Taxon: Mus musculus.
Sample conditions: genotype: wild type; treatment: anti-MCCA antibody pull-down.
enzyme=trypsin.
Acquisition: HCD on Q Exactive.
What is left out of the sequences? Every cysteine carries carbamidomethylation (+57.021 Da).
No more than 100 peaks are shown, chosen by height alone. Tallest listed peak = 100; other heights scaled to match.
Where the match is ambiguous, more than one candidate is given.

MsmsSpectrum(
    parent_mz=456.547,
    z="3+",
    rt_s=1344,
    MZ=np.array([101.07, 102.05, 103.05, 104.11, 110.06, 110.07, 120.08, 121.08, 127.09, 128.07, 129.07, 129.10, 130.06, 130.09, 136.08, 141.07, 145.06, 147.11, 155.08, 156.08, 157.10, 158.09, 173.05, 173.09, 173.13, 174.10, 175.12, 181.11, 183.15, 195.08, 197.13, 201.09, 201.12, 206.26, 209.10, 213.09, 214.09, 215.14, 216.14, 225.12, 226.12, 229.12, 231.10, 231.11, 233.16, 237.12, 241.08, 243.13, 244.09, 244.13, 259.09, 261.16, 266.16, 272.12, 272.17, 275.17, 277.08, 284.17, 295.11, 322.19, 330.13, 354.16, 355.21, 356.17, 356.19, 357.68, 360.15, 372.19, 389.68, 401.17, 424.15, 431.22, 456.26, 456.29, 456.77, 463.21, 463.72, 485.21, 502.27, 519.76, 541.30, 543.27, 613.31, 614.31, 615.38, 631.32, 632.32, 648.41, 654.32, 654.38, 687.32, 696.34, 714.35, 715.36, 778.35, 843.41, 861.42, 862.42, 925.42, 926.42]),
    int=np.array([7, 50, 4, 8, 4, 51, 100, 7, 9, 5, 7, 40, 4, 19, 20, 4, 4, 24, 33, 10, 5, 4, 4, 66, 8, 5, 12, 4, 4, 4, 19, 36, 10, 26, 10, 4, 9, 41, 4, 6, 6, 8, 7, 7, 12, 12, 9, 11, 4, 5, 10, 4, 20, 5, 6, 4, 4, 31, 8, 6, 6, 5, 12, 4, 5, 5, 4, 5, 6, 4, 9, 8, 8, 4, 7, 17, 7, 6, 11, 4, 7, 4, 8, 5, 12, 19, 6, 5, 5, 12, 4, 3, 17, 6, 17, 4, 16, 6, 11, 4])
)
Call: AEELFM(ox)EFAHK, 99%
Mods: oxidation on M6; Elemental formula: C62H90N14O19S; Monoisotopic mass: 1366.6227 Da; Backbone bonds with an ion: 8 of 10; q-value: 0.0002; Protein: Spectrin alpha chain, erythrocytic 1 (Spta1, P08032); Taxon: Mus musculus; Observed mass: 1366.619 Da; Order not fixed by the main ion series: A1-E2, E7-F8
Assigned peaks:
Imm-E	102.05
Imm-H	110.07
Imm-F	120.08
Imm-F M+1	121.08
y1-H2O+	129.10
y1-NH3+	130.09
y1+	147.11
a2+	173.09
a2+ M+1	174.10
b2+	201.09
y2-H2O+	266.16
y2+	284.17
b3+	330.13
y3+	355.21
int FAH	356.17
y6-CH4SO++	357.68
y6++	389.68
int FM(ox)E	424.15
y7-CH4SO++	431.22
y7++	463.21
y7++ M+1	463.72
int EFAH	485.21
y8++	519.76
y5-H2O+	613.31
y5-H2O+ M+1	614.31
y5+	631.32
y5+ M+1	632.32
y6-CH4SO+	714.35
y6-CH4SO+ M+1	715.36
y6+	778.35
y7-CH4SO+	861.42
y7-CH4SO+ M+1	862.42
y7+	925.42
y7+ M+1	926.42